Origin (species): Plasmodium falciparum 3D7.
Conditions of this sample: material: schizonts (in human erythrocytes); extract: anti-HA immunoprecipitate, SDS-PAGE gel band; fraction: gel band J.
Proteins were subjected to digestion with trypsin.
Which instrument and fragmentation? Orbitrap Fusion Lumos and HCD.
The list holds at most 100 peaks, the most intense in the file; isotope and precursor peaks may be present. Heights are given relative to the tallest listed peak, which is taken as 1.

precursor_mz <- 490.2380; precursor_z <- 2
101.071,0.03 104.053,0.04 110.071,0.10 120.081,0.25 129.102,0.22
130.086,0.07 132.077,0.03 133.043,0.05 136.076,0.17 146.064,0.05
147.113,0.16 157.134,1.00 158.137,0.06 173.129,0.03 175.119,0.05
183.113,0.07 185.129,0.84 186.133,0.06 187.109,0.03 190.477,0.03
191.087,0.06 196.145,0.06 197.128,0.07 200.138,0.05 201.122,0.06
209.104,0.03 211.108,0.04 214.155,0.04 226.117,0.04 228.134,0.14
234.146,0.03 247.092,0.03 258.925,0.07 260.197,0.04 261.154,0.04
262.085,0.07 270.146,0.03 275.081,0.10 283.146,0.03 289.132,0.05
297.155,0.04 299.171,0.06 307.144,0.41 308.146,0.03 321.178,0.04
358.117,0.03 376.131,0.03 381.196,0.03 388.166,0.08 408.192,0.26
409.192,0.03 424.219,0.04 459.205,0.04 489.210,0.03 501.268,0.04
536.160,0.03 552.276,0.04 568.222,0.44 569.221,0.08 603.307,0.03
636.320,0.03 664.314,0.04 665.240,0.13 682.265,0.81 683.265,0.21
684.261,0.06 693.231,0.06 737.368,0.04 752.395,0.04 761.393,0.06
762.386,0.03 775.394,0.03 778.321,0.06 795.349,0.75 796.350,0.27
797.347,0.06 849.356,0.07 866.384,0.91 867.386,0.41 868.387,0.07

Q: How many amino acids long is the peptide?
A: Residues: 8.

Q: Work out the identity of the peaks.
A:
- y(1), 147.113
- y(2), 307.144
- y(3), 408.192
- y(4), 568.222
- y(5), 682.265
- y(6), 795.349
- y(7), 866.384
- b(2), 185.129
- y(1)-18, 129.102
- y(1)-17, 130.086
- y(2)-18, 289.132
- y(5)-17, 665.240
- y(6)-17, 778.321
- y(7)-17, 849.356
- a(2), 157.134
- LN-28 internal, 200.138
- LN internal, 228.134
- C[Carbamidomethyl]T internal, 262.085
- NC[Carbamidomethyl] internal, 275.081
- ALN internal, 299.171
- NC[Carbamidomethyl]T-18 internal, 358.117
- NC[Carbamidomethyl]T internal, 376.131
- LNC[Carbamidomethyl] internal, 388.166
- ALNC[Carbamidomethyl] internal, 459.205
- LNC[Carbamidomethyl]T internal, 489.210
- NC[Carbamidomethyl]TC[Carbamidomethyl] internal, 536.160
- C(cam) immonium, 133.043
- a(2)+i, 158.137
- b(2)+i, 186.133
- y(2)+i, 308.146
- y(3)+i, 409.192
- y(4)+i, 569.221
- y(5)+i, 683.265
- y(6)+i, 796.350
- y(6)+2i, 797.347
- y(7)+i, 867.386
- y(7)+2i, 868.387

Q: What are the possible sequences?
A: IALNC[Carbamidomethyl]TC[Carbamidomethyl]K [very strong, 99%]

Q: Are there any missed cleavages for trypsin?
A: Count: 0.